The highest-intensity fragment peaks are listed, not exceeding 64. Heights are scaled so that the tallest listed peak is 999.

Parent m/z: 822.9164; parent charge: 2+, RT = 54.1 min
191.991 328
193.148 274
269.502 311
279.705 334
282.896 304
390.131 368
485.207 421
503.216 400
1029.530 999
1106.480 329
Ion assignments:
1029.530	y10
390.131	b3
503.216	b4
485.207	b4-H2O
Peptide candidates:
- [+42.0106]-MDTLLTAEIAANSPR | low

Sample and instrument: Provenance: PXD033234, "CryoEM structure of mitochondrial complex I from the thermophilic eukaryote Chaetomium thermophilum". The sample material stems from Thermochaetoides thermophila. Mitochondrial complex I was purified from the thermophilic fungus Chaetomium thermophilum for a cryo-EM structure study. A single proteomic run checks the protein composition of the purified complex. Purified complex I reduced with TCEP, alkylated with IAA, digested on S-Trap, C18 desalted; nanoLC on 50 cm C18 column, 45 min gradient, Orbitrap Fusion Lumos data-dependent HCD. Sample conditions: material: purified mitochondrial complex I. Peptides were produced with trypsin as the protease. The mass spectrometer used was Orbitrap Fusion Lumos, with HCD as the fragmentation method.